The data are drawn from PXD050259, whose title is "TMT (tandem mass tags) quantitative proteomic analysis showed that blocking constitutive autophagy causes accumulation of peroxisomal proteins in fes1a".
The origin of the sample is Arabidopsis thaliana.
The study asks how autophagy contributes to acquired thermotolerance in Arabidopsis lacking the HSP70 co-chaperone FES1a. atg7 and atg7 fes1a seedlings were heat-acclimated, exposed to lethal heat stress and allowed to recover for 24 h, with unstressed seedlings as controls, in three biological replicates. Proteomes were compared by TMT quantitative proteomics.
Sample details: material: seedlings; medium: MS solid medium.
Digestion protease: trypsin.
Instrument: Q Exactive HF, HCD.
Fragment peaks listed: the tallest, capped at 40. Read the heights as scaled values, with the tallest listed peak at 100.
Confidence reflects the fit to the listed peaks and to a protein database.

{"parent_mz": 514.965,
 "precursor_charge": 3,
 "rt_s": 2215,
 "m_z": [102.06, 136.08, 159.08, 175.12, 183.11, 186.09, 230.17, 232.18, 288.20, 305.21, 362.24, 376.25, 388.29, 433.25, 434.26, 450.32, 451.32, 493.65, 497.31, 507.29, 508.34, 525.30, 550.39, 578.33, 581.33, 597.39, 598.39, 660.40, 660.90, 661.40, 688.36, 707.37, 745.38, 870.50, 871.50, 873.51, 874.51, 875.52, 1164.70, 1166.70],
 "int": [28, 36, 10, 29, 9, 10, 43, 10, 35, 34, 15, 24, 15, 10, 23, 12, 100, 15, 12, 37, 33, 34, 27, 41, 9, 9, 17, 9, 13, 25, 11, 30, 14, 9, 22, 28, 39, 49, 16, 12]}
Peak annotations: 102.06 immonium E, 305.21 intact tag, 376.25 b1, 451.32 y1, 507.29 b2, 550.39 y2, 578.33 b3, 707.37 b4
Top candidate: [TMTpro]-AMAETGQVK[TMTpro]
Match probability: 99%
Molecular formula: C54[13C]14H117N13[15N]4O20S
Monoisotopic mass: 1541.8733 Da
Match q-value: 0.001
Protein's organism: Arabidopsis thaliana